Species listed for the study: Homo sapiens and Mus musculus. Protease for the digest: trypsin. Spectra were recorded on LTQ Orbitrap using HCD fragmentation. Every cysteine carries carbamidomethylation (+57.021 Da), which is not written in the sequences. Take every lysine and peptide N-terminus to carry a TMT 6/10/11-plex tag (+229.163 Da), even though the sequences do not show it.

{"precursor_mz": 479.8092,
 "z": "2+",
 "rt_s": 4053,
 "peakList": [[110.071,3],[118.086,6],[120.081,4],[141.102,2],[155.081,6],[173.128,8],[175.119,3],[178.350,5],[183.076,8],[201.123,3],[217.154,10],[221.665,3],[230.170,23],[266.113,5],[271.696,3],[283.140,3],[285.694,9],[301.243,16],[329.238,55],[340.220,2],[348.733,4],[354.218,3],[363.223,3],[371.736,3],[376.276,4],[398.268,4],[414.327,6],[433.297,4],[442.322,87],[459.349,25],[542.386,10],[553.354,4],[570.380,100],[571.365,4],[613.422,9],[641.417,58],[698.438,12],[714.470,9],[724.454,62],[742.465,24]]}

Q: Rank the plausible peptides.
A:
1. VLQATVV: 0.99

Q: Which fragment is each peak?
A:
118.086 y1
173.128 int. TV-CO
201.123 int. TV
217.154 y2
230.170 intact tag
301.243 a1
329.238 b1
414.327 a2
442.322 b2
542.386 a3
553.354 b3-NH3
570.380 b3
613.422 a4
641.417 b4
714.470 a5
724.454 b5-H2O
742.465 b5